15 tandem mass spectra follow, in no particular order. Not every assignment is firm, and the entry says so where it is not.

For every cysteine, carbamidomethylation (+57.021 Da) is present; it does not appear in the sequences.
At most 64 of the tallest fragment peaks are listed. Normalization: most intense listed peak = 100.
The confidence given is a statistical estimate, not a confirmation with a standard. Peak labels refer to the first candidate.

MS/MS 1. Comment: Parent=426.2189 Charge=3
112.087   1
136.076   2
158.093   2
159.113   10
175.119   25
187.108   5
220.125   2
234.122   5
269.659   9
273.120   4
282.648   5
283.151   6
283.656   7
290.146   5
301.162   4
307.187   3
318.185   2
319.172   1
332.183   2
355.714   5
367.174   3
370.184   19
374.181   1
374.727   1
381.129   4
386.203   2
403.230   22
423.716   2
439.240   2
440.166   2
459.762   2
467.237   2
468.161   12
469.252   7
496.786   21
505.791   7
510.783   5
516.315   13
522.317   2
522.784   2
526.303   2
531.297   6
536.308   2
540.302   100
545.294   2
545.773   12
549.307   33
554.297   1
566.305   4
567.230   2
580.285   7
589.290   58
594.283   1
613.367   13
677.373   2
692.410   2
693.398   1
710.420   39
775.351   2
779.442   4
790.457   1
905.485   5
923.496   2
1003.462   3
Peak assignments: none made
ID: no peptide assigned

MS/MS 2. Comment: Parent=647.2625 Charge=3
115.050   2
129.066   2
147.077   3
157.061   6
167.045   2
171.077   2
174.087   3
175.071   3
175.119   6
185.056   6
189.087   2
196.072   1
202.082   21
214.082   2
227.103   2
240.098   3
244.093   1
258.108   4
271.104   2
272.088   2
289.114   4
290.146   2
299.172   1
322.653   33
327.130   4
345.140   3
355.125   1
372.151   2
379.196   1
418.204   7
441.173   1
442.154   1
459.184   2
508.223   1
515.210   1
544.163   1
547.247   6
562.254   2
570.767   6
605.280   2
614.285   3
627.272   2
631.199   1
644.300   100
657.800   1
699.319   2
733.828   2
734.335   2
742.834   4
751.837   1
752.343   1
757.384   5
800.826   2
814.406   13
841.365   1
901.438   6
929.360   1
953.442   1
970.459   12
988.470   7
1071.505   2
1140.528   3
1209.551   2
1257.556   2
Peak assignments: none made
ID: none found

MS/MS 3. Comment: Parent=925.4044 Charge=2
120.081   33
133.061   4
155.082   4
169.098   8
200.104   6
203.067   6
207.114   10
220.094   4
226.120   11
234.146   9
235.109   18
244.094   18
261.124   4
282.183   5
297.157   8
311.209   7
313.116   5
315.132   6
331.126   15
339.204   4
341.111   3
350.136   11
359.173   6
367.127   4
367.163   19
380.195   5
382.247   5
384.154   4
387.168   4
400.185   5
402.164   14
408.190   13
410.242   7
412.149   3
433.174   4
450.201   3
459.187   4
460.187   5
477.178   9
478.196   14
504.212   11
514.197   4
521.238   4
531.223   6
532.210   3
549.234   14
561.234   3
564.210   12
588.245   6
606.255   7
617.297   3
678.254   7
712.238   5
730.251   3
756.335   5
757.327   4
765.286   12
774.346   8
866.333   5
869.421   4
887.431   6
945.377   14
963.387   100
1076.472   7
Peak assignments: y2 at 234.15 | y3 at 477.18 | y4 at 564.21 | y5 at 678.25 | y6 at 765.29 | y7 at 866.33 | y8 at 963.39 | y9 at 1076.47 | b2 at 235.11 | b3 at 350.14 | b4 at 478.20 | b5 at 549.23 | b6 at 606.26 | b8 at 774.35 | b9 at 887.43 | y8-18 at 945.38 | b4-18 at 460.19 | b5-18 at 531.22 | b5-17 at 532.21 | b6-18 at 588.25 | b8-18 at 756.34 | b8-17 at 757.33 | b9-18 at 869.42 | a2 at 207.11 | a4 at 450.20 | a5 at 521.24 | int GP at 155.08 | int PA at 169.10 | int QA at 200.10 | int SD at 203.07 | int AGP at 226.12 | int DQ at 244.09 | int PAI at 282.18 | int AGPA at 297.16 | int SDQ-18 at 313.12 | int DQA at 315.13 | int SDQ at 331.13 | int GPAI at 339.20 | int PTSN at 400.19 | int SDQA at 402.16 | int PTSNSY(+79.97) at 730.25 | imm F at 120.08
ID: FSDQAGPAIPTSNSY(+79.97)SK (confidence 99%)

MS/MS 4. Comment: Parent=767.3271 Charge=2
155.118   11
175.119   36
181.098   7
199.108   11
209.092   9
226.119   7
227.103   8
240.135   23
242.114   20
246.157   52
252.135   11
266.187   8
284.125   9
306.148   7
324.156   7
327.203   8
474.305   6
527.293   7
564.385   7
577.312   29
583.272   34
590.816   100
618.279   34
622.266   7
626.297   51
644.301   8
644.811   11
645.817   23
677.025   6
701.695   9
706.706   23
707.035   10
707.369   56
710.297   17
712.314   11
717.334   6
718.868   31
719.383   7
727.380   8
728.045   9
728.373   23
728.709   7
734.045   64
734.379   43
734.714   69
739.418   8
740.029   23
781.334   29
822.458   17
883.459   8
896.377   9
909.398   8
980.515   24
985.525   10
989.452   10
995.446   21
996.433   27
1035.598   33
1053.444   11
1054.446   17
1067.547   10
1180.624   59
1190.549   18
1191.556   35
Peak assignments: none made
ID: none found

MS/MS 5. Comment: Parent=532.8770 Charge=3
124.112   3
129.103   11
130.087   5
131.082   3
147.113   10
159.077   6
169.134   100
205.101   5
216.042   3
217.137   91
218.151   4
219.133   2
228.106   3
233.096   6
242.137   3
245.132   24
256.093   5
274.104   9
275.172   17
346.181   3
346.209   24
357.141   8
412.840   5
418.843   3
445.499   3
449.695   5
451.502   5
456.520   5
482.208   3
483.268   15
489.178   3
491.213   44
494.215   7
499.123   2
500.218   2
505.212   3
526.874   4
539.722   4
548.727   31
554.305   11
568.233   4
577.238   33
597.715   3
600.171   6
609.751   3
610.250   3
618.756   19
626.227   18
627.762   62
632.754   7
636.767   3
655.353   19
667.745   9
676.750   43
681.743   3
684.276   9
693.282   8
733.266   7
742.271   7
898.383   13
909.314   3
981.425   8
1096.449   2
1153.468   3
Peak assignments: y1 at 147.11 | y2 at 218.15 | y3 at 275.17 | y4 at 346.21 | y5 at 483.27 | y5^2+ at 242.14 | y6 at 554.31 | y7 at 655.35 | y8 at 898.38 | y8^2+ at 449.70 | y10^2+ at 597.72 | y12^2+ at 676.75 | y12^3+ at 451.50 | y13^2+ at 742.27 | b2 at 245.13 | b3 at 346.18 | y1-18 at 129.10 | y1-17 at 130.09 | y9-98 at 981.43 | y9-98^2+ at 491.21 | y10-98 at 1096.45 | y10-98^2+ at 548.73 | y12-98^2+ at 627.76 | y12-18^2+ at 667.75 | y13-98^2+ at 693.28 | y13-18^2+ at 733.27 | a2 at 217.14 | p-98^3+ at 500.22 | p-18^3+ at 526.87 | int TG-28 at 131.08 | int TG at 159.08 | int MT-28 at 205.10 | int MT at 233.10 | int TGD-18 at 256.09 | int TGD at 274.10 | imm Y(ph) at 216.04
ID: LMTGDT(+79.97)Y(+79.97)TAHAGAK (confidence 98%)

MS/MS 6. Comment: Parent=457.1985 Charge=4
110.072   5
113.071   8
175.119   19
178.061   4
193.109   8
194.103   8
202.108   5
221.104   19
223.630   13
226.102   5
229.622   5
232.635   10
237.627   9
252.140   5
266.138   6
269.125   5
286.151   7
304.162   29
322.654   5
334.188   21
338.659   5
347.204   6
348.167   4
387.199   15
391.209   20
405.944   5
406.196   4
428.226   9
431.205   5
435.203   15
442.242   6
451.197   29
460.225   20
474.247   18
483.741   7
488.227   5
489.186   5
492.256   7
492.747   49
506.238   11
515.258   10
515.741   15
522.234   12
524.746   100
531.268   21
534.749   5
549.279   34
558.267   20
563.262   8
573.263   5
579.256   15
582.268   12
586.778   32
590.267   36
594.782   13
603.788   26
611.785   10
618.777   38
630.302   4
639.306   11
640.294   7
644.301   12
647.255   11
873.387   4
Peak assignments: y1 at 175.12 | y2 at 304.16 | y3 at 451.20 | y3^2+ at 226.10 | y4 at 522.23 | y5 at 579.26 | y6^2+ at 338.66 | y8^2+ at 460.23 | y9^2+ at 524.75 | y10^2+ at 590.27 | y11^2+ at 618.78 | b4 at 489.19 | b6 at 647.26 | y2-18 at 286.15 | y3-64 at 387.20 | y3-64^2+ at 194.10 | y5-64 at 515.26 | y8-64^2+ at 428.23 | y9-64^2+ at 492.75 | y9-18^2+ at 515.74 | y10-64^2+ at 558.27 | y11-64^2+ at 586.78 | b2-98 at 221.10 | b3-98 at 334.19 | b4-98 at 391.21 | b5-98 at 492.26 | b6-98 at 549.28 | b12-98^2+ at 603.79 | b13-98^2+ at 639.31 | imm H at 110.07
ID: T(+79.97)HLGTGMERSPGAM(+15.99)ER (confidence 99%)

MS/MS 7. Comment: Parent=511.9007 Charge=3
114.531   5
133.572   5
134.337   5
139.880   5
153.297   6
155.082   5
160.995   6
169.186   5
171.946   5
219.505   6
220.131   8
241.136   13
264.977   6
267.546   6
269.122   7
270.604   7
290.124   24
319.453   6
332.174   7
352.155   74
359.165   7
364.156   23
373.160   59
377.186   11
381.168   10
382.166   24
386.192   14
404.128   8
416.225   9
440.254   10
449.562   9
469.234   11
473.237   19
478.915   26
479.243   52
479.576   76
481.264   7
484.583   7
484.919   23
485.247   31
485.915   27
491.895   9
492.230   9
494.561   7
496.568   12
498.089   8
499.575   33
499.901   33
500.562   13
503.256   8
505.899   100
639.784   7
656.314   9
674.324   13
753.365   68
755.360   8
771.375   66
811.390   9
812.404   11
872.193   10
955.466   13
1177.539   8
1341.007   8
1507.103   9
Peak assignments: none made
ID: no reliable match

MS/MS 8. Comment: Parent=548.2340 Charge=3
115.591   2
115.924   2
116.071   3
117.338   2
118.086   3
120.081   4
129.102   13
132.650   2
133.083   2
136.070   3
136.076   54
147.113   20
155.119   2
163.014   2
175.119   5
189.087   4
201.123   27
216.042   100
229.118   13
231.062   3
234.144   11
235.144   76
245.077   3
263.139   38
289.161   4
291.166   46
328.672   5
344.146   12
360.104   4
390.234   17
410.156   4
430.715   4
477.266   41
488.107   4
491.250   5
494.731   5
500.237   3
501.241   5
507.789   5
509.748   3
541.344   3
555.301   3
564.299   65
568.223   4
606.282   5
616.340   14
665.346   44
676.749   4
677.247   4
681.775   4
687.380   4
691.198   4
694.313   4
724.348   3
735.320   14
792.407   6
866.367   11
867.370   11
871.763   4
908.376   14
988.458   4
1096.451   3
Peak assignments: y1 at 147.11 | y2 at 234.14 | y3 at 291.17 | y4 at 390.23 | y5 at 477.27 | y6 at 564.30 | y7 at 665.35 | y8 at 908.38 | b2 at 263.14 | b4 at 491.25 | b5 at 606.28 | b6 at 735.32 | y1-18 at 129.10 | y12-18^2+ at 681.78 | a2 at 235.14 | int TS at 189.09 | int LD-28 at 201.12 | int LD at 229.12 | int DD at 231.06 | int DE at 245.08 | int LDD at 344.15 | int DDE at 360.10 | int DEY(+79.97) at 488.11 | imm Y at 136.08 | imm Y(ph) at 216.04
ID: YVLDDEY(+79.97)TSSVGSK (confidence 99%)

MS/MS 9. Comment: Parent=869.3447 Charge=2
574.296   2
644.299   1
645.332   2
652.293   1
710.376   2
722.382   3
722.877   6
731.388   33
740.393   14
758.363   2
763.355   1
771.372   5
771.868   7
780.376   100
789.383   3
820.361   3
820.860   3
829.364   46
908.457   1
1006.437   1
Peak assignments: none made
ID: no peptide assigned

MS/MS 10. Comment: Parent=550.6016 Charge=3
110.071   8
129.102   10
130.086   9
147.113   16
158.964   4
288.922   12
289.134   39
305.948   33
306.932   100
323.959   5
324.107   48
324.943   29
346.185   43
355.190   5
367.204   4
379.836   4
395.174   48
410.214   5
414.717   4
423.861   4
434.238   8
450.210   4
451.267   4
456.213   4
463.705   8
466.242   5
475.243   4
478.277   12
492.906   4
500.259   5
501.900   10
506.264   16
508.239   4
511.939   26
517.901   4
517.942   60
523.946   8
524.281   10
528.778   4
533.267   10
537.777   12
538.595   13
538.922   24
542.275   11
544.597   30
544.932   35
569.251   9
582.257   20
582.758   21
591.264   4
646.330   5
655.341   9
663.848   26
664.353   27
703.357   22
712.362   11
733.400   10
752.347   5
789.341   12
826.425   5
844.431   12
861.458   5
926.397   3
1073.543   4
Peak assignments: none made
ID: no peptide assigned

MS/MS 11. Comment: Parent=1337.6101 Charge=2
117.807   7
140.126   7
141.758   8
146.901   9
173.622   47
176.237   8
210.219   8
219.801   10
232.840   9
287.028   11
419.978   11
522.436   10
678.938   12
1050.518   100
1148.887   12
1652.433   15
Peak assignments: none made
ID: unassigned

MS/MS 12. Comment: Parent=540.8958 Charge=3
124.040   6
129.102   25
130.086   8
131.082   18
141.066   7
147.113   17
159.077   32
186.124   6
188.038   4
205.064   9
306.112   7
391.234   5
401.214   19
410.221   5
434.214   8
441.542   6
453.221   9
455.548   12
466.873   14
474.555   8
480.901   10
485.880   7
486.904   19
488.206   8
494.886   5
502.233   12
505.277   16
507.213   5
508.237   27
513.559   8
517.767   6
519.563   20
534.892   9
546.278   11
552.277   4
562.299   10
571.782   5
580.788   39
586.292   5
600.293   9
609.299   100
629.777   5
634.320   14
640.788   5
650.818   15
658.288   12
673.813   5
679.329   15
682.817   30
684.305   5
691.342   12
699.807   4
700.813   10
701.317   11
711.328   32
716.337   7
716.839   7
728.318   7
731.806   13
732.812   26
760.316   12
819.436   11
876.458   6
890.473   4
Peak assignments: none made
ID: not identified

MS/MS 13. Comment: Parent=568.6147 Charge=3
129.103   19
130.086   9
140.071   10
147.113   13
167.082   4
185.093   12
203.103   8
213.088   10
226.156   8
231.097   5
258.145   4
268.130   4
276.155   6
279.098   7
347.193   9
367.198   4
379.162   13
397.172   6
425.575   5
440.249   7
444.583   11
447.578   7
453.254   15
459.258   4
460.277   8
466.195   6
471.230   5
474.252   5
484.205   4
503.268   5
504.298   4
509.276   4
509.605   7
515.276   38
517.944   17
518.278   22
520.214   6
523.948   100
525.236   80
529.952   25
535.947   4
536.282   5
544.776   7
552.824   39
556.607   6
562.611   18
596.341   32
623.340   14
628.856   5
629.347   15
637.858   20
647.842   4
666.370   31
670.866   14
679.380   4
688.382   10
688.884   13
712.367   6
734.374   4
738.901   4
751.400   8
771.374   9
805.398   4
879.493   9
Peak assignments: none made
ID: not identified

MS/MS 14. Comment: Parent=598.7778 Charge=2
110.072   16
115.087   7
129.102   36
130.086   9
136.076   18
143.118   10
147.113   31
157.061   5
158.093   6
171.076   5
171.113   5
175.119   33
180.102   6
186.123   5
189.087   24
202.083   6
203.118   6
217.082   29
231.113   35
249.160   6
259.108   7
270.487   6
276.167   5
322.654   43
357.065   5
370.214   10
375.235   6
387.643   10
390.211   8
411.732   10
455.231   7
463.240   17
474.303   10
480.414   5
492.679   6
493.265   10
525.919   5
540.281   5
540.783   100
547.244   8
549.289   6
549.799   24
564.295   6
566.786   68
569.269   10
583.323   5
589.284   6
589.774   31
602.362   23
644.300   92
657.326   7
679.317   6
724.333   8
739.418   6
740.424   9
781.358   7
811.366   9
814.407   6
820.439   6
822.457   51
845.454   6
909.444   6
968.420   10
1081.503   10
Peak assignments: y1 at 175.12 | y2 at 276.17 | y3 at 375.24 | y4 at 474.30 | y5 at 602.36 | y6 at 739.42 | y6^2+ at 370.21 | y1-17 at 158.09 | y7-98 at 822.46 | y7-98^2+ at 411.73 | y8-98^2+ at 493.27 | b2-18 at 259.11 | p-18^2+ at 589.77 | imm H at 110.07 | imm Y at 136.08
ID: (+42.01)-AYT(+79.97)HQVVTR (confidence 99%)

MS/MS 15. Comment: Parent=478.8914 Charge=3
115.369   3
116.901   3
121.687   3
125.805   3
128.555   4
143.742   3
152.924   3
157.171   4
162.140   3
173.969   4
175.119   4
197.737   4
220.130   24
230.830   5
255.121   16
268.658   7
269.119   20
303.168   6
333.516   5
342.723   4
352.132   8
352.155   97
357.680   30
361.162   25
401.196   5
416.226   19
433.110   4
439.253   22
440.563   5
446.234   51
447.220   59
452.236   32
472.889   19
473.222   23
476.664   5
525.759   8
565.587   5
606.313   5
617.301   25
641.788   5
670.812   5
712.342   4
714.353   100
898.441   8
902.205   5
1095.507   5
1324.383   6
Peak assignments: none made
ID: none found

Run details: Synthetic phosphopeptide library pools acquired with HCD fragmentation and Orbitrap detection on an Orbitrap Fusion; searched with TPP, MaxQuant, Mascot/ptmRS and PEAKS with decoy amino acid phosphorylation. Source: synthetic peptides.